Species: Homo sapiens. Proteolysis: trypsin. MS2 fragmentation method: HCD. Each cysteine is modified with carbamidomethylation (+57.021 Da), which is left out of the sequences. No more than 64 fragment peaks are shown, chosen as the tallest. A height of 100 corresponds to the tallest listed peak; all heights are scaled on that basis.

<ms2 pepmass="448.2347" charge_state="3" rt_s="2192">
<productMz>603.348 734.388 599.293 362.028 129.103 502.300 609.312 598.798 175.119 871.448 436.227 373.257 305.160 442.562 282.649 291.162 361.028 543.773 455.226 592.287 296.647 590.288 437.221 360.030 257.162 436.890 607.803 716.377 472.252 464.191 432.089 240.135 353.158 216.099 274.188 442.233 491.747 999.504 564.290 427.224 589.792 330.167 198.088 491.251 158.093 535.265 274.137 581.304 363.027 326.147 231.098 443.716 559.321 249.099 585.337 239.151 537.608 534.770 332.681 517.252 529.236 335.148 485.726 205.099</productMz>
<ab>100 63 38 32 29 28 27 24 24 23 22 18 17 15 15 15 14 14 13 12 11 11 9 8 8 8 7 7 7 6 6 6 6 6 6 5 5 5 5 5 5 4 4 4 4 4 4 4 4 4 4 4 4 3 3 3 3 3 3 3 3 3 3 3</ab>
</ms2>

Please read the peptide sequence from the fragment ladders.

The precursor sits at m/z 448.2347 with charge 3+, so the neutral mass is 1341.682 Da.

Here is the y series, read from the C-terminus and starting from water plus a proton (19.018):
y1 175.119: +156.101 = R
y2 274.188: +99.069 = V
y3 373.257: +99.069 = V
y4 502.300: +129.043 = E
y5 603.348: +101.048 = T
y6 734.388: +131.040 = M
y7 871.448: +137.060 = H
y8 999.504: +128.056 = Q
Last y -> MH+ (whole peptide): 343.19 = a stretch that the mass alone does not identify

b-ion ladder, read starting at the N-terminus, from a single proton (1.007):
b2 257.162: +256.155 = perhaps K + Q (order unknown)
b4 472.252: +215.090 = perhaps N + T, or Q + S (order unknown)
b5 609.312: +137.060 = H

b 257.162 plus y 999.504 differs from the neutral mass plus two protons by 87.03 = S

Together the steps give <256.155>SQHMTEVVR, with each open stretch written as its mass.

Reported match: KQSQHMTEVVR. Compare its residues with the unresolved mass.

256.155: KQ, 256.154 by calculation
Calculated mass 1341.682 Da; observed 1341.682 Da.

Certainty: very high
Peaks accounted for: y1-NH3+ 158.093, y1+ 175.119, internal QS-H2O 198.088, internal QS 216.099, internal TE 231.098, b2-H2O+ 239.151, b2-NH3+ 240.135, b2+ 257.162, y2+ 274.188, b5-NH3++ 296.647, b5++ 305.160, internal TEV 330.167, internal SQH-H2O 335.148, internal SQH 353.158, y3+ 373.257, y7-H2O++ 427.224, y7++ 436.227, prec-H2O+++ 442.233, prec-NH3+++ 442.562, b4-NH3+ 455.226, b4+ 472.252, b8++ 485.726, y8-H2O++ 491.251, y8-NH3++ 491.747, y4+ 502.300, y9-H2O++ 534.770, b9++ 535.265, y9++ 543.773, y5-H2O+ 585.337, b5-NH3+ 592.287, y10-H2O++ 598.798, y10-NH3++ 599.293, y5+ 603.348, y10++ 607.803, b5+ 609.312, y6-H2O+ 716.377, y6+ 734.388, y7+ 871.448, y8+ 999.504